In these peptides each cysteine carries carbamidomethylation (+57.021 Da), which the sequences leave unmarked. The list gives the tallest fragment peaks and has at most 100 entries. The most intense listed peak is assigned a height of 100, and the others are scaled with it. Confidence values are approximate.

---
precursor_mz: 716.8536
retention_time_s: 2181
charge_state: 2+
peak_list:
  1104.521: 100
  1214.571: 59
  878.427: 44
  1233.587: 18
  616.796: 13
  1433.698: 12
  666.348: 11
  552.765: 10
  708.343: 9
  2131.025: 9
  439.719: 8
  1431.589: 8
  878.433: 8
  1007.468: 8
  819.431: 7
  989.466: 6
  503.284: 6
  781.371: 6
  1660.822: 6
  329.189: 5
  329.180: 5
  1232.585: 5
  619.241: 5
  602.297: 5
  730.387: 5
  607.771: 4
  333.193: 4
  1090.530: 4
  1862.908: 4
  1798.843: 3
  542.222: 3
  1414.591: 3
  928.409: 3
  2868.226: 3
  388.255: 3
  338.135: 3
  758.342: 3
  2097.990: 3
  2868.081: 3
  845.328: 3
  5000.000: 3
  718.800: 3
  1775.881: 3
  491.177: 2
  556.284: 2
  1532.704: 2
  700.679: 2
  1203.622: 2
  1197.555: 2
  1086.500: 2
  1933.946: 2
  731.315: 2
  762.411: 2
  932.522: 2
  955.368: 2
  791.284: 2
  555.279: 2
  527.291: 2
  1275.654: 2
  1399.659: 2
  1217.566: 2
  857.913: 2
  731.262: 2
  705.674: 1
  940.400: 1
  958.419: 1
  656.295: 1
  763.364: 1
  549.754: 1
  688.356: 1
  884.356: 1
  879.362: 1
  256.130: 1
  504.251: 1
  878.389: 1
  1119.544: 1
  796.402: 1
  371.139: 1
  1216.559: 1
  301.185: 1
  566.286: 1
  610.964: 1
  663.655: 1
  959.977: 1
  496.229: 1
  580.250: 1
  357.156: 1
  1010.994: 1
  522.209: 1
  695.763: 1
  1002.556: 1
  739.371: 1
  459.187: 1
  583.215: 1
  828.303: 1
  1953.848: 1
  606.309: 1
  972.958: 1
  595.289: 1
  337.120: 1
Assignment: TVQPEPDYDGALK (confidence 99%)
Chemical formula: C63H97N15O23
Calculated monoisotopic mass: 1431.6882 Da
Mass error: +3.1 ppm
Matched intensity: 60%
Cleavages seen: 8 of 12
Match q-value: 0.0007
Neutral mass: 1431.693 Da
Residues the ladder does not order: T1-V2, G10-K13
Peak annotations:
301.185  a3
329.180  b3
388.255  y4
439.719  y8++
491.177  internal PDYD
503.284  y5
552.765  y10++
555.279  b5
616.796  y11++
619.241  internal PDYDGA
666.348  y6
708.343  precursor-NH3++
763.364  y7-H2O
781.371  y7
878.427  y8
989.466  y9-H2O
1007.468  y9
1086.500  y10-H2O
1104.521  y10
1214.571  y11-H2O
1232.585  y11

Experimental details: The sample was prepared from Adineta vaga. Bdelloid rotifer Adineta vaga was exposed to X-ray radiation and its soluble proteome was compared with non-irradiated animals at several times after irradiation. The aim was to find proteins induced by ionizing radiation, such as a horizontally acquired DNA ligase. Protein digestion was performed with trypsin. The experiment used timsTOF Pro as its mass spectrometer.